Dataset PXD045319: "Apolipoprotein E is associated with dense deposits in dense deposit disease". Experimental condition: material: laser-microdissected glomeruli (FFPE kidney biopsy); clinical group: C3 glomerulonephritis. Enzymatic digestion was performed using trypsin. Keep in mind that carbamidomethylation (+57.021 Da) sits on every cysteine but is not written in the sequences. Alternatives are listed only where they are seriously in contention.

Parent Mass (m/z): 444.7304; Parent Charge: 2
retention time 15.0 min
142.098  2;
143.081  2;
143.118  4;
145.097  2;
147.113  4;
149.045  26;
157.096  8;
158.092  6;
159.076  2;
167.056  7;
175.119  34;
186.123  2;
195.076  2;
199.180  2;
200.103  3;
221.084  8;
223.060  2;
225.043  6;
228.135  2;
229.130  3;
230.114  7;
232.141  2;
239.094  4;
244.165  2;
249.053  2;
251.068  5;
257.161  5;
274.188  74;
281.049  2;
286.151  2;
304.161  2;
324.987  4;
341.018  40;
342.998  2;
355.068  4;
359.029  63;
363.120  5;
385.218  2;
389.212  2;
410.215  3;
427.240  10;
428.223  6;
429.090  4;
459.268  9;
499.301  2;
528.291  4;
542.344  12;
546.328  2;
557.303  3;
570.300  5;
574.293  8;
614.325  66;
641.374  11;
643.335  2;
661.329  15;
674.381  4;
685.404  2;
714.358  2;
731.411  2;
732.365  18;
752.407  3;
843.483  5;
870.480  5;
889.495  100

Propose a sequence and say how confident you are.
GVASDGGAVR
Estimated probability: 99%

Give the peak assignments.
157.096 b2, 158.092 y1-NH3, 175.119 y1, 228.135 b3, 257.161 y2-NH3, 274.188 y2, 385.218 y4-NH3, 459.268 y5, 574.293 y6, 661.329 y7, 714.358 y8-H2O, 732.365 y8

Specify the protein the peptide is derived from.
KN motif and ankyrin repeat domain-containing protein 3 (KANK3, Q6NY19), residues 568 to 577.

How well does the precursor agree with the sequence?
The error is +0.2 ppm relative to the theoretical m/z of 444.7303.

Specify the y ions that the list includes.
y1, y2, y5, y6, y7 and y8.